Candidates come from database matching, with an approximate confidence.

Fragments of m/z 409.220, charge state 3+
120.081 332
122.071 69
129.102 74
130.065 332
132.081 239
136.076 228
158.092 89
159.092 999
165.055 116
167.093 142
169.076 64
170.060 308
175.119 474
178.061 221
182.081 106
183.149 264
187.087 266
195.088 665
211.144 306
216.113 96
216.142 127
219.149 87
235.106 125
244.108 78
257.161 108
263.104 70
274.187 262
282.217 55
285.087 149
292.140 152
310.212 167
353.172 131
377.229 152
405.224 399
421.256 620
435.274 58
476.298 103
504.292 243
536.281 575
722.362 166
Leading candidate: GHPLVWDFVR
How sure: firm, 99%
Calculated monoisotopic mass: 1224.6404 Da
Backbone bonds with an ion: 8 of 9
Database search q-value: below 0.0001
Species: Mus musculus
Precursor neutral mass: 1224.638 Da
Termini: one end was not made by the enzyme
Stretches of unproven order: G1-H2
Annotated peaks: 120.081 -> imm(F); 158.092 -> y1-NH3; 159.092 -> imm(W); 167.093 -> a2; 175.119 -> y1; 183.149 -> internal PL-CO; 195.088 -> b2; 211.144 -> internal PL; 235.106 -> internal DF-CO; 257.161 -> y2-NH3; 263.104 -> internal DF; 274.187 -> y2; 292.140 -> b3; 310.212 -> internal PLV; 353.172 -> y5-NH3++; 377.229 -> a4; 405.224 -> b4; 421.256 -> y3; 476.298 -> a5; 504.292 -> b5; 536.281 -> y4; 722.362 -> y5

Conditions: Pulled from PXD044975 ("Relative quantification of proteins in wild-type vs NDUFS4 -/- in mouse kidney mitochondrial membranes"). The sample derives from Mus musculus. Proteins were digested with trypsin. How were the spectra acquired? On Q Exactive HF, using HCD.